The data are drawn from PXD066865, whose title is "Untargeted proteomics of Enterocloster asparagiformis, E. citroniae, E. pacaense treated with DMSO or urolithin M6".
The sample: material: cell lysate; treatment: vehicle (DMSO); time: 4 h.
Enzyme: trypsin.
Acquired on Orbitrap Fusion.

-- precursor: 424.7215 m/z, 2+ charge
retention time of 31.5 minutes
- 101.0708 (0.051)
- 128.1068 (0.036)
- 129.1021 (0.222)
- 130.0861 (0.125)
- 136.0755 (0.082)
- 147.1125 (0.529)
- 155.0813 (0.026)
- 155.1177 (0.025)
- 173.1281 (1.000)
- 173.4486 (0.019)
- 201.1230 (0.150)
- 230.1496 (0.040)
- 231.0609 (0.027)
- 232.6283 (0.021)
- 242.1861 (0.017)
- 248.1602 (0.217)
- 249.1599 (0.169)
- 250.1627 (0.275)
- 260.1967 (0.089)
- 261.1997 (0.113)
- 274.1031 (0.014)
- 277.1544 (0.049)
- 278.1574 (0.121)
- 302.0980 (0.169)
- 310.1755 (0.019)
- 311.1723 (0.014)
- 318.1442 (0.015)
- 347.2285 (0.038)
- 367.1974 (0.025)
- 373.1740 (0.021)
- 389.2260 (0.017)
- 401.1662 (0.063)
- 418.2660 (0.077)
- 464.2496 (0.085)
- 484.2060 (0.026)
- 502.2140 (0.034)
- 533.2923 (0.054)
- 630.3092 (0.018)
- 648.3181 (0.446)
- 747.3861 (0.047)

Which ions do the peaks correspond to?
147.1125	y1
248.1602	y2
347.2285	y3
418.2660	y4
533.2923	y5
648.3181	y6
747.3861	y7
201.1230	b2
502.2140	b5
129.1021	y1-H2O
130.0861	y1-NH3
230.1496	y2-H2O
630.3092	y6-H2O
484.2060	b5-H2O
173.1281	a2
231.0609	internal-DD
302.0980	internal-DDA
401.1662	internal-VDDA

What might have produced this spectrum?
TVDDAVTK
Conf.: firm

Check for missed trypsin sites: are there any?
None were missed.

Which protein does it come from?
RNA-binding protein KhpB (khpB, A0A3E2V1K7, Enterocloster citroniae), residues 10 to 17.

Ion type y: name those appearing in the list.
y1, y2, y3, y4, y5, y6 and y7.

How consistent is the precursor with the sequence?
The calculated m/z equals 424.7216; accordingly, the error equals -0.3 ppm.